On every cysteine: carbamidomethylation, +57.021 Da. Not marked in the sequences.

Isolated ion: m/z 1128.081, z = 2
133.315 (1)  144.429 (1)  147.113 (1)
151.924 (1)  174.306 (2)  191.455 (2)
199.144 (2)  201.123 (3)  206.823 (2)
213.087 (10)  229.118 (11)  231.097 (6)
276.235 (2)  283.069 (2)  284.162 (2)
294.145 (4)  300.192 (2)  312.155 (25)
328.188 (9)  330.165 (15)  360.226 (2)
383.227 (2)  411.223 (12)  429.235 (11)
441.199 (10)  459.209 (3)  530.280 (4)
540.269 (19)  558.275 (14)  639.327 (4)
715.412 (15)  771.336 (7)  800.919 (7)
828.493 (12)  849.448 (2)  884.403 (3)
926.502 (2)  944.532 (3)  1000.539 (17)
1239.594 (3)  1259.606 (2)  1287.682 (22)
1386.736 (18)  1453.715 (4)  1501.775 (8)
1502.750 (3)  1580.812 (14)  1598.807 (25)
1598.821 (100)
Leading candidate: ETVVEVPN(+0.98)VTWGDIGGLQNVK - 0.99
Modified residues: deamidation on N8
Bond coverage: 13 of 20
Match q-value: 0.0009
Interpreted peaks: y1 (147.113); y3 (360.226); y7 (715.412); y8 (828.493); y10 (1000.539); y12 (1287.682); y13 (1386.736); y14 (1501.775); y15 (1598.821); y16²⁺ (849.448); b2 (231.097); b3 (330.165); b4 (429.235); b5 (558.275); y9-NH3 (926.502); y15-H2O (1580.812); b2-H2O (213.087); b3-H2O (312.155); b4-H2O (411.223); b5-H2O (540.269); b6-H2O (639.327); a5 (530.280); int. VV (199.144); int. TV (201.123); int. VE (229.118); int. TVV (300.192); int. VVE (328.188); int. EVPN(+0.98) (441.199)

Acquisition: The study's record names Spodoptera frugiperda and Trichoplusia ni. Recorded for this sample: strain: High Five; material: cells; extract: tryptic peptides, high pH reversed-phase prefractionated; method: MaxQuant Andromeda peak list, HCD FTMS. Digestion enzyme: trypsin. Multiply charged fragments may be listed at their singly charged m/z, since the data were charge-deconvoluted.